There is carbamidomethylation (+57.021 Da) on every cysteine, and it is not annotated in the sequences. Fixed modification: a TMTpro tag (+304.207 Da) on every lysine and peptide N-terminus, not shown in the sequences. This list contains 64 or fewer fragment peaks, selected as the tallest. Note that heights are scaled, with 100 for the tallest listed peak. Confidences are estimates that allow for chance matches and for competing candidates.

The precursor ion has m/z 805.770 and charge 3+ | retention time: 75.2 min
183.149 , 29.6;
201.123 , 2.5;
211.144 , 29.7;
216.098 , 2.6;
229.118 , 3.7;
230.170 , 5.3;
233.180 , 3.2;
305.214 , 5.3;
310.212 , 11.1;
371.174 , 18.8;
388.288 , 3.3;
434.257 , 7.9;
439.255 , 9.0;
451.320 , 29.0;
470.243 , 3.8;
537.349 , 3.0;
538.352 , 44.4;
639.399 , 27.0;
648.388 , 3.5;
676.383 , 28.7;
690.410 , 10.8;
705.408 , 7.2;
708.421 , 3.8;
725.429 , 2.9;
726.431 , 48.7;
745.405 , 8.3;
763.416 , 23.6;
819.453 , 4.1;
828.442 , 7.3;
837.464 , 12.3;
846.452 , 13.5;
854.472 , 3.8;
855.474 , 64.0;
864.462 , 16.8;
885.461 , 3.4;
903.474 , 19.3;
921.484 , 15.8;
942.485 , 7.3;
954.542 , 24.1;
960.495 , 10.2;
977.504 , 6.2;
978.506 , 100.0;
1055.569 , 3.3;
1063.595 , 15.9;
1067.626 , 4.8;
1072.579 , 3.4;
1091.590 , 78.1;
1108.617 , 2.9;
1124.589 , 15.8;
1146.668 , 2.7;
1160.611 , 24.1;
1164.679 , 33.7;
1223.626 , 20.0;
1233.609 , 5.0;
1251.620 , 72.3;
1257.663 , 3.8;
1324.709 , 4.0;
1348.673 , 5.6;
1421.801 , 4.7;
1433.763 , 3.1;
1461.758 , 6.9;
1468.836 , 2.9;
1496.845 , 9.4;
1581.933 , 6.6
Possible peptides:
1. EELSTGGLCPLVESTSK (99%)
Chemical formula: C91[13C]14H177N21[15N]4O36S; Monoisotopic mass: 2414.2860 Da; Intensity explained: 86%; Stretches of unproven order: E2-L3
Ion assignments: 451.320 (y1 +K), 538.352 (y2 +S), 639.399 (y3 +T), 726.431 (y4 +S), 855.474 (y5 +E), 954.542 (y6 +V), 1067.626 (y7 +L), 1164.679 (y8 +P), 1324.709 (y9 +C), 434.257 (b1 +E), 676.383 (b3 +EL), 763.416 (b4 +S), 864.462 (b5 +T), 921.484 (b6 +G), 978.506 (b7 +G), 1091.590 (b8 +L), 1251.620 (b9 +C), 1348.673 (b10 +P), 1461.758 (b11 +L), 708.421 (y4-H2O), 837.464 (y5-H2O), 1146.668 (y8-H2O), 745.405 (b4-H2O), 846.452 (b5-H2O), 903.474 (b6-H2O), 960.495 (b7-H2O), 1233.609 (b9-H2O), 648.388 (a3), 1063.595 (a8), 1223.626 (a9), 1433.763 (a11), 183.149 (int(PL-CO)), 201.123 (int(LS)), 211.144 (int(PL)), 216.098 (int(TGG)), 229.118 (int(VE)), 310.212 (int(PLV)), 371.174 (int(LCP)), 439.255 (int(PLVE)), 470.243 (int(CPLV)), 305.214 (tag ion)

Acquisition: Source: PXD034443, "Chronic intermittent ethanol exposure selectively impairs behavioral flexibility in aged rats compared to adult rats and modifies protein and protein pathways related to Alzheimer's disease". In terms of species, the sample is from Rattus norvegicus. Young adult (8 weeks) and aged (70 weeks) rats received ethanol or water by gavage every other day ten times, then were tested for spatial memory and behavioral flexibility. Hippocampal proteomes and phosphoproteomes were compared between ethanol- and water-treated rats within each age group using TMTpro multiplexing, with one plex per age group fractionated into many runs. Sample conditions: material: hippocampus; time: aged (70 weeks old at start); tmt mix: ethanol gavage and water gavage rats; fraction: 22. The enzyme used for digestion was trypsin. Acquisition instrument: Q Exactive HF.